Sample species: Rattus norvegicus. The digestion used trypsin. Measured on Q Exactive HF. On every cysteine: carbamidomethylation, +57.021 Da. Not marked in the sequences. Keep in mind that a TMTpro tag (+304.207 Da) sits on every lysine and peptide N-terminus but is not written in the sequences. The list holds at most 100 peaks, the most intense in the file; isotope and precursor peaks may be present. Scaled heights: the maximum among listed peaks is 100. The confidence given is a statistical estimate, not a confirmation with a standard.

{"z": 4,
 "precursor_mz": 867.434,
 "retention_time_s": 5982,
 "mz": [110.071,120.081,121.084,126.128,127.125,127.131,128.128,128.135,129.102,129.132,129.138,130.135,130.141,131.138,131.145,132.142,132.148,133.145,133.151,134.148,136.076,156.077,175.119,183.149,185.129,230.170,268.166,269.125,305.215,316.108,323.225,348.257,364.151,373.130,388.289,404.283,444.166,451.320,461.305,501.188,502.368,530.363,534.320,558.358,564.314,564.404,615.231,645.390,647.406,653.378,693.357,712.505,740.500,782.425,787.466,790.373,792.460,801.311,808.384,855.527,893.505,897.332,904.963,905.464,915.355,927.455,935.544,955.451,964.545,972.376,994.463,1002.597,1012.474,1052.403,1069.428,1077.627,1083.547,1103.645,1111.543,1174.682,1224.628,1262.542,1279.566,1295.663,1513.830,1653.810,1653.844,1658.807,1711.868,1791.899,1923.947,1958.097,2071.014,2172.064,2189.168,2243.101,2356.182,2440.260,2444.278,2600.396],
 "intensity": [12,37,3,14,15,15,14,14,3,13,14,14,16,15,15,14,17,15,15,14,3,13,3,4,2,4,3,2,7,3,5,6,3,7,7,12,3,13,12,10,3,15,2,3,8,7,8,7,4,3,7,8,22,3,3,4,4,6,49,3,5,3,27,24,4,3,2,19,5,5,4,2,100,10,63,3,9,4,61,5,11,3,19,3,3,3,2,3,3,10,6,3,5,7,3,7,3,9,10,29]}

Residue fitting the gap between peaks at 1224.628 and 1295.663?
The distance between the peaks is 71.035, which fits the residue mass of alanine (A), 71.037.

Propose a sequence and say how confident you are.
VCEDFGVIATFDPKPIPGNWNGAGCH [near certain, 99%]

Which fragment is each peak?
- immonium H, 110.071
- immonium F, 120.081
- immonium F 13C, 121.084
- reporter, 126.128
- reporter, 127.125
- reporter, 127.131
- reporter, 128.128
- reporter, 128.135
- reporter, 129.132
- reporter, 129.138
- reporter, 130.135
- reporter, 130.141
- reporter, 131.138
- reporter, 131.145
- reporter, 132.142
- reporter, 132.148
- reporter, 133.145
- reporter, 133.151
- reporter, 134.148
- y1, 156.077
- int(IA), 185.129
- int(IPG), 268.166
- int(PGN), 269.125
- whole tag, 305.215
- y2, 316.108
- int(TFD), 364.151
- y3, 373.130
- b1, 404.283
- y4, 444.166
- y5, 501.188
- int(PK-CO), 502.368
- int(PK), 530.363
- b2, 564.314
- y6, 615.231
- int(DPK), 645.390
- b3, 693.357
- int(PKPI), 740.500
- b4-H2O, 790.373
- int(FDPK), 792.460
- y7, 801.311
- b4, 808.384
- y14 2+, 904.963
- y14 2+ 13C, 905.464
- y8, 915.355
- a5, 927.455
- b5, 955.451
- y9, 972.376
- b6-H2O, 994.463
- b6, 1012.474
- y10-NH3, 1052.403
- y10, 1069.428
- a7, 1083.547
- b7, 1111.543
- b8, 1224.628
- y12-NH3, 1262.542
- y12, 1279.566
- b9, 1295.663
- b12, 1658.807
- y13, 1711.868
- y14-NH3, 1791.899
- y15, 1923.947
- y16, 2071.014
- y17, 2172.064
- y18, 2243.101
- y19, 2356.182